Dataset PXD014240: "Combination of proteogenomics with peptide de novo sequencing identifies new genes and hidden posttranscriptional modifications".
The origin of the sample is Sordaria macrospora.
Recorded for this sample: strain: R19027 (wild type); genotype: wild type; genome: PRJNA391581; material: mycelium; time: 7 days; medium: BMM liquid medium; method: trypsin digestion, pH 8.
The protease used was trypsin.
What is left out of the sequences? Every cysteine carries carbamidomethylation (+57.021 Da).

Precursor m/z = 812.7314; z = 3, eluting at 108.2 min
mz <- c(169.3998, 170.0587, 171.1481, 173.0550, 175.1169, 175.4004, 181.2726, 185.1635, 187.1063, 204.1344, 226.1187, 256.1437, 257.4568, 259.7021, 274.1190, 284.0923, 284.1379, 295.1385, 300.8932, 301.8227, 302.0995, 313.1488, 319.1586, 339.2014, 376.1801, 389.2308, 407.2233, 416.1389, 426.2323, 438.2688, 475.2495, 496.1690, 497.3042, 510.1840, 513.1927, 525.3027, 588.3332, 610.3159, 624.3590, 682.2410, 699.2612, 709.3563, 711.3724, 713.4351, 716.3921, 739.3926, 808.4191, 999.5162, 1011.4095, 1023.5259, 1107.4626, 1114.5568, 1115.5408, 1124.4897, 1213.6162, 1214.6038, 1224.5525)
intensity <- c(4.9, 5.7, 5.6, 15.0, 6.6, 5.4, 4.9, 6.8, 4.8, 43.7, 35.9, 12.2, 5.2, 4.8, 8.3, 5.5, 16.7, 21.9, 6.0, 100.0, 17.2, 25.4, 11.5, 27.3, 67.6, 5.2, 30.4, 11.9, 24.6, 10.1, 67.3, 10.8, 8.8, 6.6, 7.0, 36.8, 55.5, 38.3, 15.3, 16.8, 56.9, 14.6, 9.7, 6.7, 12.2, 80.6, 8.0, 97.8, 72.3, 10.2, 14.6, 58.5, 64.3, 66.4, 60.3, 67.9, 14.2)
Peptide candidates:
- DGENPWPSQLVVDWPQLVGDGK [99%]
Formula: C110H162N28O35
Theoretical neutral mass: 2435.1757 Da
Matched intensity: 69%
Bond coverage: 17 of 21
Protein match: NAD-dependent epimerase/dehydratase domain-containing protein (SMACR_00540, A0A8S9A1T6)
Position in protein: 370-391
Precursor neutral mass: 2435.172 Da
Residues the ladder does not order: D1-G2, P7-Q9, G21-K22
Ion assignments:
ion	m/z
b2	173.0550
y2-NH3	187.1063
y2	204.1344
int(PQ)	226.1187
int(PW-CO)	256.1437
b3-H2O	284.0923
int(PW)	284.1379
int(PSQ-H2O)	295.1385
b3	302.0995
int(PSQ)	313.1488
y3	319.1586
int(PQL)	339.2014
y4	376.1801
y8^2+	407.2233
b4	416.1389
int(PSQL)	426.2323
int(PQLV)	438.2688
y5	475.2495
b5-NH3	496.1690
b5	513.1927
int(PSQLV)	525.3027
y6	588.3332
int(PQLVGD)	610.3159
b6-NH3	682.2410
b6	699.2612
y7	716.3921
y9	999.5162
b9	1011.4095
b10-NH3	1107.4626
y10	1114.5568
b10	1124.4897
y11	1213.6162